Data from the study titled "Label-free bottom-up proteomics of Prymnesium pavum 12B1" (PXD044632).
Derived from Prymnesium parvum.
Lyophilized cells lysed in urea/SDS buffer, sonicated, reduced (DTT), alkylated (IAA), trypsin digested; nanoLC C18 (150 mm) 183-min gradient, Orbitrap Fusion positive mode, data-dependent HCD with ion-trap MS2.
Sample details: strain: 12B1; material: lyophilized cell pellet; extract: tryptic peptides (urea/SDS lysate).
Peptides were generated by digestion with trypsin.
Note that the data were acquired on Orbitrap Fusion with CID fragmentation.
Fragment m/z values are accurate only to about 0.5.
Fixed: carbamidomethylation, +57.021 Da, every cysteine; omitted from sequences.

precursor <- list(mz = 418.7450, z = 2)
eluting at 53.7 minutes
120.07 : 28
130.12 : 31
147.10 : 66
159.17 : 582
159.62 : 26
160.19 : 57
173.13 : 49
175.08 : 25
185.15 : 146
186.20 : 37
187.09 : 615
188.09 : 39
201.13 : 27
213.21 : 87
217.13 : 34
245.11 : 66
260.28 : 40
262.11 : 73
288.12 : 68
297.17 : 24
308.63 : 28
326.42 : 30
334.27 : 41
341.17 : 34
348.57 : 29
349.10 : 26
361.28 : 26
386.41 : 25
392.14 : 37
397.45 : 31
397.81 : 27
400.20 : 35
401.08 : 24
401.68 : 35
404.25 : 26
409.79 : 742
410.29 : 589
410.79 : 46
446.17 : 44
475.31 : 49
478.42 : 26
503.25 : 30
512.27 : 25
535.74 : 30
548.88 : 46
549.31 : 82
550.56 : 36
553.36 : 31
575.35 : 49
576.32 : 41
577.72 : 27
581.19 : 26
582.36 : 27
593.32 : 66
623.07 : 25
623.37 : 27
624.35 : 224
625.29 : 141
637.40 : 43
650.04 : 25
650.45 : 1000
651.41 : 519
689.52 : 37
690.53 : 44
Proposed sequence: SVTAAFIK [0.80]; something else [0.20]
Explained peaks:
mz,ion
650.45,y6
409.79,parent-H2O++
187.09,b2
159.17,a2
651.41,y6 isotope
549.31,y5
288.12,b3
147.10,y1
341.17,b4-H2O
120.07,immonium F